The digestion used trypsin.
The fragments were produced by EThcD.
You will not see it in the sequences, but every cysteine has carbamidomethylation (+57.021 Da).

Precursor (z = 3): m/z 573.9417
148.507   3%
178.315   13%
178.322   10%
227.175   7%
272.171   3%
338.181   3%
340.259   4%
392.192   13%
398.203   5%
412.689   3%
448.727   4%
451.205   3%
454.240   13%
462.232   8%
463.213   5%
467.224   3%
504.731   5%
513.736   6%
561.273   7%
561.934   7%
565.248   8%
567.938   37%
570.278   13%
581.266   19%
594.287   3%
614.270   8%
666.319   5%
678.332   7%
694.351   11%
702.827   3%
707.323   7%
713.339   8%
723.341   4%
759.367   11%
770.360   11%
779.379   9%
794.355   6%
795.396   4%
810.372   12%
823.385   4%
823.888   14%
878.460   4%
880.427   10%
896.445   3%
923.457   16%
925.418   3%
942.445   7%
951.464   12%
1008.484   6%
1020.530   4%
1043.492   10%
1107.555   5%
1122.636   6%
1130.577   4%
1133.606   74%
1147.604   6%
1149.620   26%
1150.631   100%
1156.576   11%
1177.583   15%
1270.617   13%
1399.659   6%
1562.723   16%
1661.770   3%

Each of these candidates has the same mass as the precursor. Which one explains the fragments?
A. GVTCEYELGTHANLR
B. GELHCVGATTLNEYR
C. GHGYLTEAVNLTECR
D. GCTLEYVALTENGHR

B; GELHCVGATTLNEYR.

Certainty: secure
Marked peaks: y2 (338.181); y6^2 (398.203); b8^2 (412.689); y7^2 (448.727); z3 (451.205); c4 (454.240); b9^2 (463.213); y3 (467.224); b10-H2O^2 (504.731); b10^2 (513.736); b11-H2O^2 (561.273); z4 (565.248); precursor-H2O^3 (567.938); b11^2 (570.278); y4 (581.266); c5 (614.270); z5 (678.332); y5 (694.351); z12^2 (702.827); c6 (713.339); z13^2 (759.367); c7 (770.360); z6 (779.379); y6 (795.396); y14-NH3^2 (823.385); z14^2 (823.888); z7 (880.427); y7 (896.445); b9 (925.418); c9 (942.445); z8 (951.464); z9 (1008.484); c10 (1043.492); z10 (1107.555); c11 (1156.576); c12 (1270.617); c13 (1399.659); c14 (1562.723)